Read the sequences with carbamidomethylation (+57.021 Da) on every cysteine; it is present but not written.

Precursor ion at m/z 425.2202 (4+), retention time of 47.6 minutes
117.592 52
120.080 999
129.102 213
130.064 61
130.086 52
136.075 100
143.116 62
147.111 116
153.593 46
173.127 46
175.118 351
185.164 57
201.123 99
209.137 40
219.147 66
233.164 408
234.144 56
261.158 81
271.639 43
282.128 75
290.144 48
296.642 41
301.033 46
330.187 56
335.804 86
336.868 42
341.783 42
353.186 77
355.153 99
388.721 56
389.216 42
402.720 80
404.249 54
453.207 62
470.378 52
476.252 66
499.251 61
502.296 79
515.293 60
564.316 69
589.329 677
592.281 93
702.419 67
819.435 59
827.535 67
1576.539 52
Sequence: KGPDGHLVFALPM[+15.9949]GDK (90%)
Modifications: oxidation on M13; Monoisotopic mass: 1696.8607 Da; Error: -5.3 ppm; Intensity explained: 36%; Bond coverage: 6 of 15; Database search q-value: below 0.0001; Observed mass: 1696.852 Da; Residues the ladder does not order: K1-H6, A10-L11, P12-D15
What each peak is:
- y1, 147.111
- y5^2+, 282.128
- b6, 592.281
- b6^2+, 296.642
- b7^2+, 353.186
- b8^2+, 402.720
- b9^2+, 476.252
- y1-H2O, 129.102
- y1-NH3, 130.086
- y5-CH4SO, 499.251
- imm. F, 120.080

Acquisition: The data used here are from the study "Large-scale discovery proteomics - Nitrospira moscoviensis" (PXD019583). Species of origin: Nitrospira moscoviensis. Sample details: run type: fraction series; strain: M-1; genome: NZ_CP011801.1; material: cells; medium: NOB mineral salts medium with nitrite; setting: membrane bioreactor, steady state; extract: soluble protein fraction, high pH reversed-phase fractionated; fraction: high pH fraction 6. Digestion protease: trypsin. The instrument in this experiment was Q Exactive.